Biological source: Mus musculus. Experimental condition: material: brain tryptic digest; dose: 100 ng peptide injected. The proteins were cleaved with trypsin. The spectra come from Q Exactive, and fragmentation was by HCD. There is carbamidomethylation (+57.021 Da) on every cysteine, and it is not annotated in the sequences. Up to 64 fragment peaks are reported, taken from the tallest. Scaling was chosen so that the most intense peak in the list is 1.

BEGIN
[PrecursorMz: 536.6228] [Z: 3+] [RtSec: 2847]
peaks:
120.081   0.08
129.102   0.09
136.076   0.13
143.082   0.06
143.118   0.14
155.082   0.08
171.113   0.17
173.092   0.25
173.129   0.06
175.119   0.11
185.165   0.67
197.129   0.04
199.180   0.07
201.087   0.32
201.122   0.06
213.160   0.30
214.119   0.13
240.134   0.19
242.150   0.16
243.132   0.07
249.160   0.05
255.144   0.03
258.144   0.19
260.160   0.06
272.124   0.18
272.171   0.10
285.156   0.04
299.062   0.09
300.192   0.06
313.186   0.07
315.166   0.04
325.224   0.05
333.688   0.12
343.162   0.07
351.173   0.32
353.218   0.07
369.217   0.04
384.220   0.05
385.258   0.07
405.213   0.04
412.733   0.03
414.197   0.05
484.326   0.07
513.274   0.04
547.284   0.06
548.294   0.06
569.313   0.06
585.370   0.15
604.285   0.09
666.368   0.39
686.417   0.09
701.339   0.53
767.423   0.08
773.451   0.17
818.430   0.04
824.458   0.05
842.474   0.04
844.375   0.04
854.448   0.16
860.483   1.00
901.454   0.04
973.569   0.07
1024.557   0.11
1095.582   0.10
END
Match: AEAAAVAGLSTPGSLHR, near certain
PTMs: none
Theoretical neutral mass: 1606.8427 Da
Precursor mass error: +2.4 ppm
Backbone bonds with an ion: 11 of 16
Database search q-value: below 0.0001
Protein match: Arf-GAP with GTPase, ANK repeat and PH domain-containing protein 2 (Agap2, Q3UHD9)
Assigned peaks: {"y1 +R": 175.119, "y5": 569.313, "y5^2": 285.156, "y6 +P": 666.368, "y6^2": 333.688, "y7 +T": 767.423, "y8 +S": 854.448, "y10 +GL": 1024.557, "y11 +A": 1095.582, "y11^2": 548.294, "b2 +AE": 201.087, "b3 +A": 272.124, "b4 +A": 343.162, "b5 +A": 414.197, "b6 +V": 513.274, "a2": 173.092, "a4": 315.166, "internal AAA": 214.119, "internal GLS-H2O": 240.134, "internal AAV": 242.150, "internal GLS": 258.144, "internal AAAV": 313.186}